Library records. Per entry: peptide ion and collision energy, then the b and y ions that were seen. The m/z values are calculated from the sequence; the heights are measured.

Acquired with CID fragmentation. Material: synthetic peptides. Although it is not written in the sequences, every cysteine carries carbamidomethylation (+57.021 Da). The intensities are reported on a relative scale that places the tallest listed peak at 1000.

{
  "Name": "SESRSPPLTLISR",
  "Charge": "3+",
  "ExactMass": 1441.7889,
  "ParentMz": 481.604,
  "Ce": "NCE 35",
  "data": [[175.119,56,"y1"],[188.121,8,"y3++"],[217.082,148,"b2"],[230.611,6,"b4++"],[244.663,79,"y4++"],[262.151,228,"y2"],[274.127,12,"b5++"],[295.187,213,"y5++"],[322.654,149,"b6++"],[371.180,229,"b7++"],[375.235,1000,"y3"],[400.255,53,"y7++"],[427.722,646,"b8++"],[448.782,192,"y8++"],[460.215,290,"b4"],[478.246,1,"b9++"],[488.319,432,"y4"],[492.298,21,"y9++"],[534.788,743,"b10++"],[547.247,159,"b5"],[570.348,25,"y10++"],[589.367,686,"y5"],[591.330,229,"b11++"],[613.864,568,"y11++"],[634.846,107,"b12++"],[644.300,15,"b6"],[678.386,16,"y12++"],[702.451,89,"y6"],[741.353,6,"b7"],[799.504,61,"y7"],[854.437,182,"b8"],[896.556,4,"y8"],[955.484,60,"b9"],[983.588,1,"y9"],[1068.568,13,"b10"]]
}

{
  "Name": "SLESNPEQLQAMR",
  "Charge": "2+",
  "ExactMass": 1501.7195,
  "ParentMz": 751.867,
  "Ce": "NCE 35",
  "data": [[306.159,45,"y2"],[330.166,56,"b3"],[377.197,159,"y3"],[417.198,25,"b4"],[438.224,2,"y7++"],[486.750,76,"y8++"],[505.255,191,"y4"],[531.241,112,"b5"],[543.772,27,"y9++"],[587.288,25,"y10++"],[618.339,157,"y5"],[628.294,11,"b6"],[651.809,114,"y11++"],[708.351,25,"y12++"],[746.398,26,"y6"],[757.336,2,"b7"],[875.440,27,"y7"],[885.395,59,"b8"],[972.493,1000,"y8"],[998.479,76,"b9"],[1086.536,117,"y9"],[1126.537,81,"b10"],[1173.568,155,"y10"],[1197.575,46,"b11"],[1302.611,28,"y11"],[1328.615,43,"b12"],[1415.695,1,"y12"]]
}

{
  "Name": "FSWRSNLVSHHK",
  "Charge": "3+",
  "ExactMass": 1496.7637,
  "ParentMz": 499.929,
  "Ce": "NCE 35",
  "data": [[147.113,16,"y1"],[211.119,10,"y3++"],[235.108,129,"b2"],[254.635,46,"y4++"],[284.172,143,"y2"],[289.148,20,"b4++"],[304.169,94,"y5++"],[360.711,42,"y6++"],[389.685,53,"b6++"],[421.187,108,"b3"],[421.231,108,"y3"],[446.227,428,"b7++"],[461.249,55,"y8++"],[495.761,22,"b8++"],[508.263,550,"y4"],[539.277,131,"b9++"],[539.299,131,"y9++"],[577.288,78,"b4"],[607.331,521,"y5"],[632.339,877,"y10++"],[664.320,27,"b5"],[675.855,1000,"y11++"],[676.336,1000,"b11++"],[720.415,52,"y6"],[778.363,136,"b6"],[834.458,10,"y7"],[891.447,375,"b7"],[921.490,6,"y8"],[990.516,48,"b8"],[1077.548,20,"b9"],[1077.591,20,"y9"],[1214.607,18,"b10"]]
}

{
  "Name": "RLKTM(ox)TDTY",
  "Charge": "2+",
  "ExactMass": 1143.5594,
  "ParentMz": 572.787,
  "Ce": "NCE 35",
  "data": [[182.081,69,"y1"],[270.192,73,"b2"],[283.129,171,"y2"],[323.689,12,"b5++"],[374.213,54,"b6++"],[398.156,208,"y3"],[398.287,208,"b3"],[431.726,1000,"b7++"],[438.194,6,"y7++"],[482.250,638,"b8++"],[494.736,392,"y8++"],[499.203,132,"y4"],[499.335,132,"b4"],[646.239,143,"y5"],[646.370,143,"b5"],[747.287,96,"y6"],[747.418,96,"b6"],[862.445,237,"b7"],[963.493,52,"b8"],[988.466,13,"y8"]]
}

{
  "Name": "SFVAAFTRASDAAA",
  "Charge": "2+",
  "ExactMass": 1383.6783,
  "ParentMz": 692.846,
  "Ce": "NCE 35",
  "data": [[232.129,14,"y3"],[235.108,9,"b2"],[331.167,7,"y7++"],[334.176,22,"b3"],[347.156,38,"y4"],[405.213,24,"b4"],[434.188,28,"y5"],[440.737,6,"b8++"],[455.225,5,"y9++"],[476.250,41,"b5"],[476.256,41,"b9++"],[505.225,157,"y6"],[526.262,10,"y11++"],[575.796,48,"y12++"],[577.285,142,"b11++"],[612.804,704,"b12++"],[623.319,31,"b6"],[648.323,1000,"b13++"],[661.326,115,"y7"],[724.366,24,"b7"],[762.374,48,"y8"],[880.468,86,"b8"],[909.442,65,"y9"],[951.505,96,"b9"],[980.480,31,"y10"],[1038.537,182,"b10"],[1051.517,29,"y11"],[1150.585,6,"y12"],[1153.564,85,"b11"],[1224.601,80,"b12"],[1295.638,1,"b13"],[1297.654,1,"y13"]]
}

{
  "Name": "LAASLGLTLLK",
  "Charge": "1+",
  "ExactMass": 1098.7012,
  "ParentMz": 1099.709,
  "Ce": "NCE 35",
  "data": [[343.198,21,"b4"],[373.281,47,"y3"],[456.282,216,"b5"],[474.329,661,"y4"],[513.303,157,"b6"],[587.413,206,"y5"],[626.387,300,"b7"],[644.434,876,"y6"],[727.435,580,"b8"],[757.518,516,"y7"],[840.519,1000,"b9"],[844.550,822,"y8"],[915.587,562,"y9"],[953.603,659,"b10"],[986.624,182,"y10"]]
}

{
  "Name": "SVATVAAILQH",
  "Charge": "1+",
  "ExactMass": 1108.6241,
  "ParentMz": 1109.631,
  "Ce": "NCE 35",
  "data": [[397.219,776,"y3"],[458.261,53,"b5"],[510.303,800,"y4"],[529.298,115,"b6"],[581.341,809,"y5"],[600.335,501,"b7"],[652.378,1000,"y6"],[713.419,966,"b8"],[751.446,205,"y7"],[826.503,597,"b9"],[852.494,295,"y8"],[923.531,452,"y9"],[954.562,282,"b10"]]
}

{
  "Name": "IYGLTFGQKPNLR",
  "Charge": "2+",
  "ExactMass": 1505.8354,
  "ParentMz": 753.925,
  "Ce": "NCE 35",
  "data": [[277.155,285,"b2"],[288.203,46,"y2"],[334.176,225,"b3"],[378.230,17,"y6++"],[402.246,98,"y3"],[406.741,22,"y7++"],[447.260,32,"b4"],[480.275,134,"y8++"],[499.299,1000,"y4"],[504.779,89,"b9++"],[548.308,109,"b5"],[553.306,84,"b10++"],[587.341,283,"y10++"],[610.327,67,"b11++"],[615.851,998,"y11++"],[627.394,480,"y5"],[666.869,66,"b12++"],[695.376,135,"b6"],[697.383,700,"y12++"],[812.474,841,"y7"],[880.456,114,"b8"],[959.542,789,"y8"],[1008.551,167,"b9"],[1060.590,898,"y9"],[1105.604,16,"b10"],[1173.674,36,"y10"],[1219.647,29,"b11"],[1230.695,172,"y11"],[1332.731,99,"b12"],[1393.759,29,"y12"]]
}

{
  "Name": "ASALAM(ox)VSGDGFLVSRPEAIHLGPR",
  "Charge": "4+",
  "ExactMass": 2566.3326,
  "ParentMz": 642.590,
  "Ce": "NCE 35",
  "data": [[230.114,24,"b3"],[231.478,4,"y6+++"],[255.157,5,"y7+++"],[272.172,14,"y2"],[290.172,22,"y5++"],[298.171,24,"y8+++"],[329.193,24,"y3"],[330.522,7,"y9+++"],[343.198,62,"b4"],[382.232,23,"y7++"],[382.556,23,"y10+++"],[411.567,18,"y11+++"],[414.235,53,"b5"],[442.277,37,"y4"],[444.590,15,"y12+++"],[482.284,40,"y13+++"],[495.280,35,"y9++"],[550.314,161,"y15+++"],[561.270,86,"b6"],[573.331,75,"y10++"],[579.336,59,"y5"],[588.657,97,"y16+++"],[607.664,373,"y17+++"],[616.847,246,"y11++"],[636.674,18,"y18+++"],[660.339,104,"b7"],[666.381,198,"y12++"],[669.697,482,"y19+++"],[692.420,19,"y6"],[709.362,15,"b21+++"],[718.709,1000,"y20+++"],[722.923,347,"y13++"],[747.056,64,"b22+++"],[747.371,64,"b8"],[763.457,14,"y7"],[789.901,5,"b16++"],[796.457,60,"y14++"],[798.414,10,"b24+++"],[803.762,200,"y23+++"],[804.392,200,"b9"],[824.968,124,"y15++"],[832.772,14,"y24+++"],[838.427,6,"b17++"],[882.481,88,"y16++"],[892.500,18,"y8"],[902.949,23,"b18++"],[910.992,179,"y17++"],[919.419,29,"b10"],[938.467,7,"b19++"],[954.508,376,"y18++"],[976.440,14,"b11"],[989.553,46,"y9"],[1004.042,189,"y19++"],[1063.539,3,"b21++"],[1077.560,1,"y20++"],[1123.509,12,"b12"],[1145.654,3,"y10"],[1148.591,1,"b23++"],[1205.139,1,"y23++"],[1236.593,4,"b13"],[1248.655,1,"y24++"],[1331.754,1,"y12"],[1335.661,1,"b14"],[1422.693,2,"b15"]]
}

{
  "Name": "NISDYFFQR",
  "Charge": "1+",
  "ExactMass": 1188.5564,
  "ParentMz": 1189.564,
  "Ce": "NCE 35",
  "data": [[430.193,4,"b4"],[450.246,12,"y3"],[593.257,4,"b5"],[597.314,20,"y4"],[740.325,18,"b6"],[760.378,1000,"y5"],[875.405,25,"y6"],[887.393,14,"b7"],[962.437,15,"y7"],[1015.452,7,"b8"],[1075.521,14,"y8"]]
}